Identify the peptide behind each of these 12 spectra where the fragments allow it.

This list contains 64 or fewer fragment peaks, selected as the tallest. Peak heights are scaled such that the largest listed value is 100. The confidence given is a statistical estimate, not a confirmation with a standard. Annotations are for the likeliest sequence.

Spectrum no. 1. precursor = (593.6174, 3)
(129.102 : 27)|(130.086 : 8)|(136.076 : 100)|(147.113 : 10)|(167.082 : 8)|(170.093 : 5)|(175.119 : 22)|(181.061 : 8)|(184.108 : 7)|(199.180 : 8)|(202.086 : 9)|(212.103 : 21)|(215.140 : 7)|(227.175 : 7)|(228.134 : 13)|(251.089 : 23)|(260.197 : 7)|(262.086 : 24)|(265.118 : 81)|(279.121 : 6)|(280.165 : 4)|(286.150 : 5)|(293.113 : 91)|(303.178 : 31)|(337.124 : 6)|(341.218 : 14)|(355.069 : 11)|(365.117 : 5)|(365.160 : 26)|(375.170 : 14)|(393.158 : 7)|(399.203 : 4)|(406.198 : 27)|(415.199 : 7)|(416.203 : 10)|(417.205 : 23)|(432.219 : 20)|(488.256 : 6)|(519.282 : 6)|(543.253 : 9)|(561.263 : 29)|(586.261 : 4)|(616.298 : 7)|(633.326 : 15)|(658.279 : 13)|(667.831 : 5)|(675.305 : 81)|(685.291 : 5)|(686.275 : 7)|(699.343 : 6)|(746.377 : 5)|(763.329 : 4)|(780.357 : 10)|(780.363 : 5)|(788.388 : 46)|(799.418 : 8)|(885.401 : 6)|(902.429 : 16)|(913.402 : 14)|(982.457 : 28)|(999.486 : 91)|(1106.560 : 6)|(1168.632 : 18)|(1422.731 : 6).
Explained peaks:
136.076: Y immonium
293.113: b2
999.486: y8
265.118: a2
675.305: y5
788.388: y6
303.178: y2
561.263: y4
982.457: y8-NH3
406.198: b3
262.086: int. NM[Oxidation]
175.119: y1
212.103: int. PN
432.219: y3
902.429: y7
633.326: b5
375.170: int. LNM[Oxidation]
341.218: int. ILN
658.279: y5-NH3
228.134: int. LN
780.357: b6
543.253: y4-H2O
199.180: int. IL-CO
227.175: int. IL
616.298: b5-NH3
184.108: int. PN-CO
415.199: y3-NH3
1422.731: y12-CH4SO
519.282: b4
488.256: int. ILNM[Oxidation]
885.401: y7-NH3
286.150: y2-NH3
763.329: b6-NH3
Candidate: YEILNM[Oxidation]PNLNEEQR - 99%
Chemical formula: C75H119N21O27S | Calculated monoisotopic mass: 1777.8305 Da | Matched intensity: 74% | Cleavages seen: 12 of 13 | Residues whose order the peaks leave open: Y1-E2

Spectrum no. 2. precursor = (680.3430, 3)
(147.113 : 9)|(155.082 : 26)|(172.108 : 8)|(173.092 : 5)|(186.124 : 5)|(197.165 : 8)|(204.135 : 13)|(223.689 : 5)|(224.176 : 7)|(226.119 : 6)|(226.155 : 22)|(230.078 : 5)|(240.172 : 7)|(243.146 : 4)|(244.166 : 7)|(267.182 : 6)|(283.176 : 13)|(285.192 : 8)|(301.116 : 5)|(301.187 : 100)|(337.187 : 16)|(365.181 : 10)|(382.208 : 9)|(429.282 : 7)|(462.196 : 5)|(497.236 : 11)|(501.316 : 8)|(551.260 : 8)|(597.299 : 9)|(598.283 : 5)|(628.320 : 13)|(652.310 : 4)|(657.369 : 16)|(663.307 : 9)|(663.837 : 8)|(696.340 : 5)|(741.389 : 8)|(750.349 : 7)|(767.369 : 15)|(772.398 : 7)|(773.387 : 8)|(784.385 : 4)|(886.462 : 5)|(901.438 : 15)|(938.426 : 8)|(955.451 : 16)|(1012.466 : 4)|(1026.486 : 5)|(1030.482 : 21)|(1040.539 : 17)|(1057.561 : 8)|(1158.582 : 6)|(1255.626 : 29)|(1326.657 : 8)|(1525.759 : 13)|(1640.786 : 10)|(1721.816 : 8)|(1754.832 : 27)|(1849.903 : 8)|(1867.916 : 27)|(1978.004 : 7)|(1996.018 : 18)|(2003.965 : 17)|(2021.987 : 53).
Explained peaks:
301.187: y3
1255.626: y11
1754.832: y16
1867.916: y17
155.082: int. PG
226.155: int. PK
1030.482: y9
657.369: y6
767.369: b7-NH3
901.438: y8
1525.759: y14
204.135: y2
283.176: y3-H2O
628.320: y11++
497.236: b4-NH3
1640.786: y15
382.208: b3-NH3
147.113: y1
1326.657: y12
663.837: y12++
285.192: b2
1721.816: b15-NH3
172.108: b1
1849.903: y17-H2O
772.398: y7
429.282: y4
267.182: b2-H2O
1158.582: y10
301.116: int. NDA
186.124: y2-H2O
230.078: int. ND
243.146: int. NK
1012.466: y9-H2O
Candidate: [Carbamyl]-KLNDAQAPKEEDNNKPGK - 90%
Chemical formula: C84H139N27O32 | Calculated monoisotopic mass: 2038.0079 Da | Matched intensity: 61% | Cleavages seen: 15 of 17 | Residues whose order the peaks leave open: A5-Q6

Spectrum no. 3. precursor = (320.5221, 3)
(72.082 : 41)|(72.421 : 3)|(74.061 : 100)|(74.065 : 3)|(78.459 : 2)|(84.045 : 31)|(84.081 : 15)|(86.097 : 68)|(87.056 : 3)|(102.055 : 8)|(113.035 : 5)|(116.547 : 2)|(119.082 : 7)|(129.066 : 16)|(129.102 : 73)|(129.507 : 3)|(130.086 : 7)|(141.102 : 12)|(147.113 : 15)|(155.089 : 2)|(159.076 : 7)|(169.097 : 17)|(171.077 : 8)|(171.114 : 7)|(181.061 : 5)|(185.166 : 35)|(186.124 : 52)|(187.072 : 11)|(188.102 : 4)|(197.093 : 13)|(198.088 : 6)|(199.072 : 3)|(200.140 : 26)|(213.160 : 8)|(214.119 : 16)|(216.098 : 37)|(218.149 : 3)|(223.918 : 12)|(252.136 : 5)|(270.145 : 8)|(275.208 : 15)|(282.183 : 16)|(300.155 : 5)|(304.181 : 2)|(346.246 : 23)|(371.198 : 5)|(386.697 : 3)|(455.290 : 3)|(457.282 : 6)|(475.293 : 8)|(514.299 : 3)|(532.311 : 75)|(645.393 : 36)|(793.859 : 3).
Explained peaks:
74.061: y1++
532.311: y5
129.102: y1-H2O
86.097: L/I immonium
186.124: int. NV-CO
72.082: V immonium
216.098: b2
645.393: y6
185.166: int. VL-CO
84.045: E-H2O immonium
200.140: int. AK
346.246: y3
214.119: int. NV
84.081: K-NH3 immonium
275.208: y2
147.113: y1
187.072: int. GE
475.293: y4
102.055: E immonium
213.160: int. VL
171.114: int. LG
130.086: y1-NH3
159.076: int. GE-CO
198.088: b2-H2O
457.282: y4-H2O
300.155: int. LGE
188.102: a2
87.056: N immonium
199.072: b2-NH3
514.299: y5-H2O
Candidate: TNVLGEAKK - 99%
Chemical formula: C41H74N12O14 | Calculated monoisotopic mass: 958.5447 Da | Matched intensity: 82% | Cleavages seen: 7 of 8 | Residues whose order the peaks leave open: T1-N2

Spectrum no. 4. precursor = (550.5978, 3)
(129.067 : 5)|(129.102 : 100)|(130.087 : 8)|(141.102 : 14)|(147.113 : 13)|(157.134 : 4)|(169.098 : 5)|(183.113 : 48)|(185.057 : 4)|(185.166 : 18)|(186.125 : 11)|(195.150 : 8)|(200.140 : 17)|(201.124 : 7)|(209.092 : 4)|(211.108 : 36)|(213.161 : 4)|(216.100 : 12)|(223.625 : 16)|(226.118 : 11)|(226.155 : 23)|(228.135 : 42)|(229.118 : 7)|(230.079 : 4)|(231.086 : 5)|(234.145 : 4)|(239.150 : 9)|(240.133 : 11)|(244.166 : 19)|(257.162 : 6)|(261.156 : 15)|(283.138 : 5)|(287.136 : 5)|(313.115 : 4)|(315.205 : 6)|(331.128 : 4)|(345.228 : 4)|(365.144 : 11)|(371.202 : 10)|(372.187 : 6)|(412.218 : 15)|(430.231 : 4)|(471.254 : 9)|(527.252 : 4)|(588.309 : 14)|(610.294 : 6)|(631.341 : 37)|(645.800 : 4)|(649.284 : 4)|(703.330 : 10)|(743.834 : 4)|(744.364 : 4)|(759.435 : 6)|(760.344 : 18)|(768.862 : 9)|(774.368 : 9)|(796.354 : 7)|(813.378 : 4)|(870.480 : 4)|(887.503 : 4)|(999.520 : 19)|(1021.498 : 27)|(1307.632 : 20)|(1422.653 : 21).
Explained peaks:
129.102: y1-H2O
228.135: b2
211.108: b2-NH3
1422.653: y13
999.520: y9
760.344: y14-NH3++
200.140: a2
261.156: y2
412.218: int. PKAD
588.309: y5
147.113: y1
365.144: b3
371.202: y3-H2O
703.330: y6
768.862: y14++
774.368: y7
130.087: y1-NH3
372.187: y3-NH3
287.136: int. SQA
743.834: b14-NH3++
Candidate: LNDSQAPKADAQQNK with a sodium ion in place of a proton (+21.982 Da); the site is not settled - 90%

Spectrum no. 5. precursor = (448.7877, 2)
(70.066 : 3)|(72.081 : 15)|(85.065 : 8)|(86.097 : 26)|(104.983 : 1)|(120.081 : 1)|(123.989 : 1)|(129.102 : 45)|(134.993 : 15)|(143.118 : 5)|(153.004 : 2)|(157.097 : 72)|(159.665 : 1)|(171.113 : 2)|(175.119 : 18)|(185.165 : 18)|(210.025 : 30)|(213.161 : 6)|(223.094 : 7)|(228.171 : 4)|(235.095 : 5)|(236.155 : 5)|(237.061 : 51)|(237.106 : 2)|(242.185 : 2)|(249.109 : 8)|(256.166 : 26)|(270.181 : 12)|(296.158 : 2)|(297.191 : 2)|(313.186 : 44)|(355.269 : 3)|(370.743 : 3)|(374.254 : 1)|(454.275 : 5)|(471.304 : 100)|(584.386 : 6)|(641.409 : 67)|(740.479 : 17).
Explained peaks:
471.304: y4
157.097: b1
641.409: y6
129.102: a1
313.186: b3
256.166: b2
86.097: L/I immonium
175.119: y1
740.479: y7
72.081: V immonium
270.181: int. VGI
584.386: y5
454.275: y4-NH3
143.118: int. GI-CO
236.155: y4++
228.171: a2
70.066: P immonium
370.743: y7++
297.191: int. PAK
171.113: int. GI
374.254: y3
Candidate: [Carbamyl]-LVGIPAKR - 90%
Chemical formula: C40H73N13O10 | Calculated monoisotopic mass: 895.5603 Da | Matched intensity: 74% | Cleavages seen: 6 of 7 | Residues whose order the peaks leave open: A6-K7

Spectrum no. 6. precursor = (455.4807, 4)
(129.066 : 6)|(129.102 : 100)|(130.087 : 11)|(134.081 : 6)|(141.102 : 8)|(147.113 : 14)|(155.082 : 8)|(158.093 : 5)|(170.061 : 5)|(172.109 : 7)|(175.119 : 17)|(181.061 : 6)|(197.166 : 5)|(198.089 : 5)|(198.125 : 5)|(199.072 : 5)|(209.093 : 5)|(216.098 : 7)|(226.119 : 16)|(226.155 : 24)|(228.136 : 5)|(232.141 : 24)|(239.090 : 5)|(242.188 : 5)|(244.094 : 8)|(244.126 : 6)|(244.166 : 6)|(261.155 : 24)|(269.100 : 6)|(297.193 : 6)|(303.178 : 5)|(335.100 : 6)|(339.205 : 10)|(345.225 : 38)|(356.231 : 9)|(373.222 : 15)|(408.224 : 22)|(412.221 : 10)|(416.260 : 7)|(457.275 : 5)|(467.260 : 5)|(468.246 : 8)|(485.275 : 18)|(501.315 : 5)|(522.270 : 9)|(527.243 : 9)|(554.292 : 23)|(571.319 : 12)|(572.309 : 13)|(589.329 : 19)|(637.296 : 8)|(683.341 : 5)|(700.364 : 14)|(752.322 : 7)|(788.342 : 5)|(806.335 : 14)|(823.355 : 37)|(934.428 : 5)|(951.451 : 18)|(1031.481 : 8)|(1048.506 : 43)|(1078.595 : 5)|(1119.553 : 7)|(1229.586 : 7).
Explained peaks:
129.102: y1-H2O
1048.506: y9
823.355: y7
261.155: y2
226.155: int. PK
554.292: b5-H2O
408.224: y3
951.451: y8
485.275: b4
700.364: b6
806.335: y7-NH3
147.113: y1
572.309: b5
130.087: y1-NH3
339.205: b3-NH3
412.221: int. PKAD
356.231: b3
522.270: y4
1031.481: y9-NH3
244.094: int. NE
468.246: b4-NH3
637.296: y5
1119.553: y10
752.322: y6
216.098: int. SQ
1229.586: y11-H2O
244.126: y2-NH3
297.193: int. APK
457.275: a4
242.188: b2
934.428: y8-NH3
683.341: b6-NH3
228.136: int. LN
198.089: int. SQ-H2O
467.260: b4-H2O
Candidate: KLNESQAPKADN[Deamidated]NFNK - 90%; else KLNESQAPKADNN[Deamidated]FNK - 10%
Chemical formula: C77H123N23O28 | Calculated monoisotopic mass: 1817.8908 Da | Matched intensity: 66% | Cleavages seen: 14 of 15 | Residues whose order the peaks leave open: K1-L2

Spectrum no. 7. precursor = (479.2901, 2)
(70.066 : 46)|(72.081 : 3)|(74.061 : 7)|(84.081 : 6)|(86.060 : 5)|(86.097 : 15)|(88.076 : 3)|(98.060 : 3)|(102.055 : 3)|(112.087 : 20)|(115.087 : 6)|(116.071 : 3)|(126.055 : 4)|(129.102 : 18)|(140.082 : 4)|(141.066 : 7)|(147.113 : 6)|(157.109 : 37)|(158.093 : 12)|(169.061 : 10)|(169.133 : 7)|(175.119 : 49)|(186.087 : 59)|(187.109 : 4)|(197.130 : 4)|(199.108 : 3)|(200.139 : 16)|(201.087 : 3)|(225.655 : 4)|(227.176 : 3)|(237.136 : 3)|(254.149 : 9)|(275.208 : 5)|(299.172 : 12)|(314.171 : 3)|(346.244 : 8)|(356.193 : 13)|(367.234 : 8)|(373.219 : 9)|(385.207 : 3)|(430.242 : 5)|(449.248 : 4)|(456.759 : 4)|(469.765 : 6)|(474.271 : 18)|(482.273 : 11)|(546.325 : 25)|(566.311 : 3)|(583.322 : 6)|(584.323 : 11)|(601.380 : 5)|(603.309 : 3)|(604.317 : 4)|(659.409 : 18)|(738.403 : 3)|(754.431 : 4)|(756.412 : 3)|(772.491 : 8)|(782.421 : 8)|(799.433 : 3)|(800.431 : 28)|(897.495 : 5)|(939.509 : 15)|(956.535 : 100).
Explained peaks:
186.087: b2
546.325: y5
129.102: y1-H2O
659.409: y6
86.097: L/I immonium
158.093: a2
299.172: b3
169.061: b2-NH3
346.244: y3
772.491: y7
147.113: y1
84.081: K-NH3 immonium
275.208: y2
314.171: int. LAE
385.207: int. LAEA
102.055: E immonium
Candidate: ANLLAEAKK - 99%
Chemical formula: C42H76N12O13 | Calculated monoisotopic mass: 956.5655 Da | Matched intensity: 28% | Cleavages seen: 6 of 8 | Residues whose order the peaks leave open: A1-N2, A5-E6

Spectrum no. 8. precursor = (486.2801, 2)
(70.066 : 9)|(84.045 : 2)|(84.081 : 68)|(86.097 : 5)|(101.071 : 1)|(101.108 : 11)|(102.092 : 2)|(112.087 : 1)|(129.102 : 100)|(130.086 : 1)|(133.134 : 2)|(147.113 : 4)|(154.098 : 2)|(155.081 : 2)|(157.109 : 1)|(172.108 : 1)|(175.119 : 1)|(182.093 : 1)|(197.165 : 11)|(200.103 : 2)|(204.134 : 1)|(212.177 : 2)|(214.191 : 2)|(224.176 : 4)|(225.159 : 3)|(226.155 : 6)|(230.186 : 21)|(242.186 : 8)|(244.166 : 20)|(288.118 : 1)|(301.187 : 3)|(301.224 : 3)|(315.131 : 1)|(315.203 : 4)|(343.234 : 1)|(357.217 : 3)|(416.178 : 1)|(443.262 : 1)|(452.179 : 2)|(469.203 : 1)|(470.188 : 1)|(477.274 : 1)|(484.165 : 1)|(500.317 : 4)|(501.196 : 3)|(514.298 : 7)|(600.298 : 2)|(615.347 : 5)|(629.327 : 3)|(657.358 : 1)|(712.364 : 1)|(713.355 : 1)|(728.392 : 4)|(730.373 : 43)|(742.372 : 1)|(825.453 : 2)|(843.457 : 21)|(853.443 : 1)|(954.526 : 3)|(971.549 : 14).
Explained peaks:
129.102: y1-H2O
84.081: K-NH3 immonium
730.373: y7
843.457: y8
244.166: y2
971.549: precursor
101.108: a1
70.066: P immonium
242.186: b2
514.298: y5
226.155: y2-H2O
86.097: L/I immonium
147.113: y1
224.176: b2-H2O
315.203: y3
728.392: b7
225.159: b2-NH3
629.327: y6
84.045: Q-NH3 immonium
214.191: a2
825.453: b8
443.262: y4
130.086: y1-NH3
477.274: precursor-H2O++
343.234: b3
315.131: int. DAQ
288.118: int. TDA
101.071: Q immonium
712.364: y7-H2O
416.178: int. TDAQ
657.358: b6
Candidate: KLTDAQAPK - 75%; else another sequence or form - 25%

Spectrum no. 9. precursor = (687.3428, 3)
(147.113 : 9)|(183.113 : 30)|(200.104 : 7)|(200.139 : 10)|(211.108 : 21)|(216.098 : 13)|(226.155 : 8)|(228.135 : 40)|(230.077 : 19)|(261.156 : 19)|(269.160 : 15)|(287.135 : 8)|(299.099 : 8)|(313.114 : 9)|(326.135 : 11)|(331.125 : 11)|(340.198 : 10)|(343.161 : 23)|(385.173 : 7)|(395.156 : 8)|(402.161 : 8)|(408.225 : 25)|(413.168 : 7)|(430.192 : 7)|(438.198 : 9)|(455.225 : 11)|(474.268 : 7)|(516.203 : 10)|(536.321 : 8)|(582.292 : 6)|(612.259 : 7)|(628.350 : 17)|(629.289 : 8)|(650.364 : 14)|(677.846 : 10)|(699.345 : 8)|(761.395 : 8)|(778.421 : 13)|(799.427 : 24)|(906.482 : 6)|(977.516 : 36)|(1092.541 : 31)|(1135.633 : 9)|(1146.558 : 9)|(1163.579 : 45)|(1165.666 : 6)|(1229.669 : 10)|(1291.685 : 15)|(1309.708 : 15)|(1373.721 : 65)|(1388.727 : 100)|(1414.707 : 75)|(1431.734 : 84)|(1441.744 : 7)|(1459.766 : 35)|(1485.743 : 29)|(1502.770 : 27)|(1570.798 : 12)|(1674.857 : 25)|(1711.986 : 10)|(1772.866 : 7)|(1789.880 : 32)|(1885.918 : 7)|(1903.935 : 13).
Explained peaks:
1431.734: y12
1414.707: y12-NH3
1163.579: y10
228.135: b2
977.516: y8
1092.541: y9
1485.743: y13-NH3
1502.770: y13
408.225: y3
343.161: b3
211.108: b2-NH3
261.156: y2
230.077: int. ND
269.160: int. PK[Carbamyl]
650.364: y5
216.098: int. SQ
778.421: y6
331.125: int. DSQ
326.135: b3-NH3
455.225: int. PK[Carbamyl]AD
340.198: int. APK[Carbamyl]
200.139: a2
1146.558: y10-NH3
147.113: y1
313.114: int. DSQ-H2O
629.289: b6
287.135: int. SQA
761.395: y6-NH3
402.161: int. DSQA
536.321: y4
413.168: b4-NH3
200.104: int. QA
430.192: b4
612.259: b6-NH3
906.482: y7
582.292: y10++
Candidate: LNDSQAPK[Carbamyl]ADAQQNKFNK - 85%; else another sequence or form - 15%
Chemical formula: C86H138N28O31 | Calculated monoisotopic mass: 2059.0083 Da | Matched intensity: 57% | Cleavages seen: 15 of 17 | Residues whose order the peaks leave open: L1-N2, P7-K8

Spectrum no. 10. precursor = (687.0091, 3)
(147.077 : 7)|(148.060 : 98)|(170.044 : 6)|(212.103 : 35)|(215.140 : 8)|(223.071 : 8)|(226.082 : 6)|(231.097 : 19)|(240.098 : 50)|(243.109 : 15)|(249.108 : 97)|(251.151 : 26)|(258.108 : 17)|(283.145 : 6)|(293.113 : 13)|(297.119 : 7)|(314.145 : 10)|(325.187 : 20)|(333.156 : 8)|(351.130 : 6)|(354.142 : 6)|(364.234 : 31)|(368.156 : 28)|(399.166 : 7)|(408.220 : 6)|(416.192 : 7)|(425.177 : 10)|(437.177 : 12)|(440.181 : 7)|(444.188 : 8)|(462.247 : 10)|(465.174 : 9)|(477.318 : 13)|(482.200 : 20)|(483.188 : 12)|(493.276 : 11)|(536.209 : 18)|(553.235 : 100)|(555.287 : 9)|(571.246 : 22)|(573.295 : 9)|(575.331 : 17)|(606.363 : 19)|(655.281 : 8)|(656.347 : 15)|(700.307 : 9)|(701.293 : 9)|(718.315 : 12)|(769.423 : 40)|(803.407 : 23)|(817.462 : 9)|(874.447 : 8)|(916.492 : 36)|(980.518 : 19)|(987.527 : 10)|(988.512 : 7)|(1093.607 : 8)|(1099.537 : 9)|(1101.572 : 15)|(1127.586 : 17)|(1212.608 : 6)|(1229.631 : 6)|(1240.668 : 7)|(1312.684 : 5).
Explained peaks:
553.235: b5-H2O
148.060: y1
249.108: y2
240.098: b2-H2O
212.103: int. PN
364.234: int. ILH
368.156: b3-H2O
251.151: int. LH
571.246: b5
482.200: b4-H2O
325.187: int. LPN
231.097: y2-H2O
258.108: b2
243.109: int. QN
293.113: int. YE
477.318: int. ILHL
718.315: b6
483.188: b4-NH3
493.276: int. EILH
314.145: int. QNA
462.247: int. HLPN
700.307: b6-H2O
701.293: b6-NH3
333.156: int. NAF
215.140: int. LT
440.181: int. FYE
Candidate: EQQNAFYEILHLPNLTE - 90%
Chemical formula: C93H139N23O30 | Calculated monoisotopic mass: 2058.0058 Da | Matched intensity: 62% | Cleavages seen: 5 of 16 | Residues whose order the peaks leave open: E1-Q2, Q3-A5, Y7-L15

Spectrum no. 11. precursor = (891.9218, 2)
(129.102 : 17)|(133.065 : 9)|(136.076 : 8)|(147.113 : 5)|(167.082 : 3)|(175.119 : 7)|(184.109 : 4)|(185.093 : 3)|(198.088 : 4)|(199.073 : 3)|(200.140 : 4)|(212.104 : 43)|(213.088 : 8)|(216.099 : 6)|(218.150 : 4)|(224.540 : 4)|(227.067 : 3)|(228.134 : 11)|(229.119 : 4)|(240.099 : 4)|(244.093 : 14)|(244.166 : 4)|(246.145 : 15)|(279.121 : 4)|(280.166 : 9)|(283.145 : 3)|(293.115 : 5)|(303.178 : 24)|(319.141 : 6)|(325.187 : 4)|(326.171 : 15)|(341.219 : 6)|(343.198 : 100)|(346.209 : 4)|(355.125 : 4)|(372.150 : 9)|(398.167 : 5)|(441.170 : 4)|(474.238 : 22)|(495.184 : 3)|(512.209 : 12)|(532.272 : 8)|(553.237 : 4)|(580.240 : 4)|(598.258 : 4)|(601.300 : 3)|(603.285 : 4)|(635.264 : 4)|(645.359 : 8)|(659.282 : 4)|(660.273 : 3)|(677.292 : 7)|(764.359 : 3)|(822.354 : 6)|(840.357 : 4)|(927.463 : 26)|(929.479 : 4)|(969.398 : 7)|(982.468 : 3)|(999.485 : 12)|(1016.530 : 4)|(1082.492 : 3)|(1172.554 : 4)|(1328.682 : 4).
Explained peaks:
343.198: y3
212.104: int. PN
474.238: y4
326.171: y3-NH3
246.145: y2
244.093: b2
512.209: b5-H2O
228.134: y2-H2O
372.150: b3
136.076: Y immonium
677.292: b6
969.398: b8
341.219: int. ILN
822.354: b7-H2O
216.099: a2
293.115: int. YE
355.125: b3-NH3
229.119: y2-NH3
325.187: y3-H2O
840.357: b7
184.109: int. PN-CO
441.170: b4-H2O
659.282: b6-H2O
227.067: b2-NH3
660.273: b6-NH3
1082.492: b9
Candidate: DQQSAFYEILNMPNL - 99%
Chemical formula: C79H119N19O26S | Calculated monoisotopic mass: 1781.8294 Da | Matched intensity: 58% | Cleavages seen: 9 of 14 | Residues whose order the peaks leave open: D1-Q2, S4-F6, L10-N11, N14-L15

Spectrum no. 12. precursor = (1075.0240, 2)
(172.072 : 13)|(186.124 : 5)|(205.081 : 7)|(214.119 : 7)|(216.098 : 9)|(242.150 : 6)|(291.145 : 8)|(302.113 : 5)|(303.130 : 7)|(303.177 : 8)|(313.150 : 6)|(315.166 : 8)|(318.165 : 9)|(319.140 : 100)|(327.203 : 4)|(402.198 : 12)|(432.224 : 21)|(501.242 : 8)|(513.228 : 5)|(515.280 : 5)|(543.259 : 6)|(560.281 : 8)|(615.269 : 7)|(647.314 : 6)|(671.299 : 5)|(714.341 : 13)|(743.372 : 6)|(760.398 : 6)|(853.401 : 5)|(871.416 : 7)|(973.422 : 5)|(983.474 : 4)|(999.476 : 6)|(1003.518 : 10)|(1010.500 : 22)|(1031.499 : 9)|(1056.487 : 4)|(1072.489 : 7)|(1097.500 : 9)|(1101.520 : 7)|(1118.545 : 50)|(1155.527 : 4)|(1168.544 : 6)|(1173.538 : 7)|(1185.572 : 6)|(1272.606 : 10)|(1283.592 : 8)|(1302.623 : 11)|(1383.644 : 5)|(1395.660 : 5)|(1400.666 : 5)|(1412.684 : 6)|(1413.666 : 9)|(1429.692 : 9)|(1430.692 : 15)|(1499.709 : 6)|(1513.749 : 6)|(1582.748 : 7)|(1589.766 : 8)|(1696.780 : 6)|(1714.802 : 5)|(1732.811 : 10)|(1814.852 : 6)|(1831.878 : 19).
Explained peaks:
319.140: b3
1118.545: b10
432.224: b4
1831.878: b17
1430.692: b13
172.072: b2
402.198: int. STNV
1302.623: b12
1003.518: b9
1732.811: b16
1413.666: b13-NH3
1031.499: y10
216.098: int. QS
318.165: y3
1589.766: y15
560.281: b5
291.145: a3
315.166: int. TNV
205.081: y2
214.119: int. NV
303.130: int. SQS
615.269: int. PSQSTN
1101.520: b10-NH3
760.398: b7
743.372: b7-NH3
313.150: int. PSQ
1412.684: b13-H2O
1814.852: b17-NH3
1499.709: b14-H2O
647.314: b6
543.259: b5-NH3
242.150: int. IQ
1714.802: b16-H2O
302.113: b3-NH3
186.124: int. NV-CO
327.203: int. NVL
Candidate: NGFIQSLKDDPSQSTNVLGE - 99%
Chemical formula: C91H145N25O35 | Calculated monoisotopic mass: 2148.0335 Da | Matched intensity: 69% | Cleavages seen: 13 of 19 | Residues whose order the peaks leave open: N1-G2, K8-D9, P11-S12, S14-N16, G19-E20

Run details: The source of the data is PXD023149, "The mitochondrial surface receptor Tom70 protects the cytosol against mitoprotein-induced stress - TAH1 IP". The biological material was derived from Saccharomyces cerevisiae. Yeast glass-bead lysis in NP-40 buffer, GFP-Trap immunoprecipitation, on-bead trypsin digest, C18 StageTip cleanup; 30 cm C18 column, 90 min gradient, Q Exactive HF, data-dependent top15 HCD. enzyme=trypsin. Which instrument? Q Exactive HF. Charge deconvolution was applied to those fragments whose charge was readable.